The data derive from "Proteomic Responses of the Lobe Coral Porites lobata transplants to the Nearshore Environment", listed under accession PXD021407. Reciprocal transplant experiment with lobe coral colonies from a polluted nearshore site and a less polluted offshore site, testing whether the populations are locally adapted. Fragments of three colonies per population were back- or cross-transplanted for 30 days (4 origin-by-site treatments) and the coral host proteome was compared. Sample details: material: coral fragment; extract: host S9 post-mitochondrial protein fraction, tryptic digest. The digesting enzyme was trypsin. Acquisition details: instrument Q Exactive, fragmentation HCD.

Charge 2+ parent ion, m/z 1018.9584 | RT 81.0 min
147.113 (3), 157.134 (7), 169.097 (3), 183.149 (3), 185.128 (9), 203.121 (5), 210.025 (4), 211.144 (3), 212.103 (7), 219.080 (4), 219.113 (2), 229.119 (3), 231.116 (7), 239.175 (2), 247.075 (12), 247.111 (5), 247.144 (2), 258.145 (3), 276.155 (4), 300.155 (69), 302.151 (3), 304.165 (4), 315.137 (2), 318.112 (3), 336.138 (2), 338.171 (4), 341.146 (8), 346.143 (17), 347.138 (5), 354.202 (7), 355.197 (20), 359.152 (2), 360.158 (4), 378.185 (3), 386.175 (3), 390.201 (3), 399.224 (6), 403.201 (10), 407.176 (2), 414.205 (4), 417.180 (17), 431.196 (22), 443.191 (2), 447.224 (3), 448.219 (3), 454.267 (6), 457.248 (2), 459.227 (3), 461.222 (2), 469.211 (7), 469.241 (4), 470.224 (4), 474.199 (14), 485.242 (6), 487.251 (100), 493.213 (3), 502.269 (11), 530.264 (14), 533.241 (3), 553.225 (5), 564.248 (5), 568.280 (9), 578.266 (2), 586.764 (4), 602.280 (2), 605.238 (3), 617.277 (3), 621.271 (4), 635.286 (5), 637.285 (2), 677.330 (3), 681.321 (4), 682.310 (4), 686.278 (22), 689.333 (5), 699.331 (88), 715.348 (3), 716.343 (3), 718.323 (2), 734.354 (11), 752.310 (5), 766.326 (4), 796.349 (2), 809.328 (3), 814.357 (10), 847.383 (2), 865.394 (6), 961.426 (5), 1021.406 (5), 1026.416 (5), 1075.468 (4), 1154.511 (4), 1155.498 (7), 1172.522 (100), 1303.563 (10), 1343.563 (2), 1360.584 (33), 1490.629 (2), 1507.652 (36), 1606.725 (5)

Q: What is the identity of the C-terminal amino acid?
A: Lysine [K].

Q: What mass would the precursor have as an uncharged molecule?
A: M = (m/z − 1.00728) × 2 = 2035.902 Da.

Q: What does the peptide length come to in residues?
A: 18 amino acid residues.

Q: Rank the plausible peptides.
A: ALDMVFGMPNFDPDPNEK - secure

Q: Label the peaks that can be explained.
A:
147.113 → y1
276.155 → y2
390.201 → y3
487.251 → y4
602.280 → y5
699.331 → y6
814.357 → y7
961.426 → y8
1075.468 → y9
1172.522 → y10
586.764 → y10^2
1303.563 → y11
1360.584 → y12
1507.652 → y13
1606.725 → y14
185.128 → b2
300.155 → b3
431.196 → b4
530.264 → b5
677.330 → b6
734.354 → b7
865.394 → b8
258.145 → y2-H2O
469.241 → y4-H2O
470.224 → y4-NH3
681.321 → y6-H2O
682.310 → y6-NH3
796.349 → y7-H2O
1154.511 → y10-H2O
1155.498 → y10-NH3
1343.563 → y12-NH3
1490.629 → y13-NH3
716.343 → b7-H2O
847.383 → b8-H2O
157.134 → a2
403.201 → a4
502.269 → a5
203.121 → internal MV-CO
212.103 → internal PN
219.080 → internal DM-CO
229.119 → internal LD
231.116 → internal MV
247.075 → internal DM
247.144 → internal VF
304.165 → internal VFG
336.138 → internal FGM
341.146 → internal PNE
346.143 → internal DMV
360.158 → internal LDM
378.185 → internal MVF
459.227 → internal LDMV
474.199 → internal PNFD
493.213 → internal DMVF
553.225 → internal PDPNE
686.278 → internal PNFDPD

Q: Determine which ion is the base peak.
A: You are looking at y10 at m/z 1172.522, which corresponds to the last 10 residues (PNFDPDPNEK), charge 1+.

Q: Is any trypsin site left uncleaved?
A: There are none.